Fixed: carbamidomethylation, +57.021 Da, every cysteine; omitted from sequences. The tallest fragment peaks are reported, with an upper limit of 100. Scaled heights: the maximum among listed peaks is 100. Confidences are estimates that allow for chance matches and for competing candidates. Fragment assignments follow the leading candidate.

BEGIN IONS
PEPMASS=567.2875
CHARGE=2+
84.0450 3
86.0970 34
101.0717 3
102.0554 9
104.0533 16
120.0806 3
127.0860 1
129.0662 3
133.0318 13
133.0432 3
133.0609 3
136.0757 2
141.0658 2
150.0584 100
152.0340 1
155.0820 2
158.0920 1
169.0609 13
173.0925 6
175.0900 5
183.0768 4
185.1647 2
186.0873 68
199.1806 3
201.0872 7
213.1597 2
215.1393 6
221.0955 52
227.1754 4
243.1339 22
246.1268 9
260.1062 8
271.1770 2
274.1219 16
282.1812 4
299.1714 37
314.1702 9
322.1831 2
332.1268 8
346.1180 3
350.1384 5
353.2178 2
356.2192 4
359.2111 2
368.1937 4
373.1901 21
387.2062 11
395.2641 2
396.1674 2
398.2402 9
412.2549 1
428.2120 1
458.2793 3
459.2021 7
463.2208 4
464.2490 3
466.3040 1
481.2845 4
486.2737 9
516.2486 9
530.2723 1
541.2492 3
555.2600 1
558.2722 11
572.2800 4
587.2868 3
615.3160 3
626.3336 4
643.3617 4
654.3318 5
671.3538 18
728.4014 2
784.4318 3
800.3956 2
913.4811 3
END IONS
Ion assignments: {"y1 +M": 150.0584, "y2 +A": 221.0955, "y3 +E": 350.1384, "y4 +I": 463.2208, "b2 +GQ": 186.0873, "b3 +I": 299.1714, "b4 +V": 398.2402, "b5 +C": 558.2722, "b6 +I": 671.3538, "b7 +I": 784.4318, "b8 +E": 913.4811, "y3-18": 332.1268, "b2-17": 169.0609, "b5-17": 541.2492, "b6-17": 654.3318, "a2": 158.0920, "a3": 271.1770, "a5": 530.2723, "a6": 643.3617, "int(EA-28)": 173.0925, "int(EA-18)": 183.0768, "int(IV-28)": 185.1647, "int(II-28)": 199.1806, "int(EA)": 201.0872, "int(IV)": 213.1597, "int(IE-28)": 215.1393, "int(II)": 227.1754, "int(IE)": 243.1339, "int(CI-28)": 246.1268, "int(VC)": 260.1062, "int(CI)": 274.1219, "int(IEA)": 314.1702, "int(IIE)": 356.2192, "int(IVC)": 373.1901, "int(CII)": 387.2062, "int(IVCI)": 486.2737, "int(CIIE)": 516.2486, "imm E-18": 84.0450, "imm L/I": 86.0970, "imm Q": 101.0717, "imm E": 102.0554, "imm M": 104.0533, "imm C(cam)": 133.0432}
Best match: GQIVCIIEAM
P(correct): 0.99
Not ruled out: none
Modifications: only the fixed ones | Elemental formula: C48H84N12O15S2 | Monoisotopic mass: 1132.5621 Da | Precursor error: -1.4 ppm | Share of listed intensity explained: 86% | Bond coverage: 8 of 9 | Peptide ends: one end was not made by the enzyme | Stretches of unproven order: G1-Q2

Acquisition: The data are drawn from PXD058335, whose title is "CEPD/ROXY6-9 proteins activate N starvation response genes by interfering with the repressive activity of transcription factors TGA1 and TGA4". Taxonomy: Arabidopsis thaliana. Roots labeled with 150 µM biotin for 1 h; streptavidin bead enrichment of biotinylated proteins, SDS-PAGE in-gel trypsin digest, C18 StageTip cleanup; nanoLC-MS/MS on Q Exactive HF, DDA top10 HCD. Recorded for this sample: strain: Col-0; material: root; treatment: biotin 150 µM, 1 h; extract: streptavidin pull-down of biotinylated proteins. The proteins were cleaved with trypsin. Instrument | Q Exactive HF. These are deconvoluted peaks, so an ion of higher charge, the precursor included, can appear at its 1+ m/z.